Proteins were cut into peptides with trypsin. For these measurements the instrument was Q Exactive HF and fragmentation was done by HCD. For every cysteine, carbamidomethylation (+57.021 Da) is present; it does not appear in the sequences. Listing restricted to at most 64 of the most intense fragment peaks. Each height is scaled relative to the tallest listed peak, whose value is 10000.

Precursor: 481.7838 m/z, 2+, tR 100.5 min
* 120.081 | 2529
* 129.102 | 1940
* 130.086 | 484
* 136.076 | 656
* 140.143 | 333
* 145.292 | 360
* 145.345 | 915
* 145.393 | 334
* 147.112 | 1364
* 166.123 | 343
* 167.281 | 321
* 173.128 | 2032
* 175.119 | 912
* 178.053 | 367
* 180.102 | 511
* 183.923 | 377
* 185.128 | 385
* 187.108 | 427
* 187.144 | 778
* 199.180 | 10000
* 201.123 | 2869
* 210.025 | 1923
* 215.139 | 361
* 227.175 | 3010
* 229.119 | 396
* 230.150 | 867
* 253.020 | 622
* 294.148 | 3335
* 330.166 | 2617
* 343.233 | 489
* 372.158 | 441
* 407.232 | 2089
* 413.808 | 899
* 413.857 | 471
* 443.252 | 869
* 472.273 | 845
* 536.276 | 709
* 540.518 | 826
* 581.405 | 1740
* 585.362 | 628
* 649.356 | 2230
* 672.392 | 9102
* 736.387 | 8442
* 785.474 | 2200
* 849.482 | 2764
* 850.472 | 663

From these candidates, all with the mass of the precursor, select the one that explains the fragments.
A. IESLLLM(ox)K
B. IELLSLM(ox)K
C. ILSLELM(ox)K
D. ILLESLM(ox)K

Answer: C
Per candidate, the matched b and y ions number 6 for A, 4 for B, 8 for C and 6 for D.

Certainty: 0.99
Assignments: 147.11 y1+; 294.15 y2+; 407.23 y3+; 536.28 y4+; 649.36 y5+; 736.39 y6+; 849.48 y7+; 227.18 b2+; 129.10 y1-H2O+; 130.09 y1-NH3+; 230.15 y2-CH4SO+; 343.23 y3-CH4SO+; 472.27 y4-CH4SO+; 585.36 y5-CH4SO+; 672.39 y6-CH4SO+; 785.47 y7-CH4SO+; 199.18 a2+; 173.13 int LS-CO; 201.12 int LS; 330.17 int SLE; 443.25 int LSLE